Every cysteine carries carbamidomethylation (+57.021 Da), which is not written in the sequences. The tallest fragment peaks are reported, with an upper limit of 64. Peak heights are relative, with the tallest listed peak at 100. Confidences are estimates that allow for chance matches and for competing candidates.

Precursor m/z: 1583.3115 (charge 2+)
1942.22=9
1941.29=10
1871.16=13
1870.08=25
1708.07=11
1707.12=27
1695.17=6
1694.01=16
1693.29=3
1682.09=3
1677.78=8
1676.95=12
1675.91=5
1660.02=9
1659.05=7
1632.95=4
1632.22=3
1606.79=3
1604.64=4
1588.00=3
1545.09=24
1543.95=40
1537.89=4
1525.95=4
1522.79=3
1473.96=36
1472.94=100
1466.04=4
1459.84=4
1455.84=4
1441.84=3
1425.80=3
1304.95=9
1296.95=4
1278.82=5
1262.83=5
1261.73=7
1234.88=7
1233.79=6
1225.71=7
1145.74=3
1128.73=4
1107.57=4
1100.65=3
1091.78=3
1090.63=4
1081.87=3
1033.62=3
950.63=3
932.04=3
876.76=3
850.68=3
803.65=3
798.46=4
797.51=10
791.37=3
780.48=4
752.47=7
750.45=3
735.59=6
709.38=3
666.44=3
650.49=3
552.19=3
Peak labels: -
Ranking: no confident match
Neutral mass: 3164.608 Da

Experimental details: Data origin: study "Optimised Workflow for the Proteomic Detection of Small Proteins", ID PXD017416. Taxonomy: Bacillus subtilis subsp. subtilis str. 168. Sample details: strain: 168 trp+; material: cells; extract: trypsin digest; method: LTQ Orbitrap Elite, CID. The proteins were cleaved with trypsin. The peptide ions were fragmented by CID. Fragment m/z values are accurate only to about 0.5.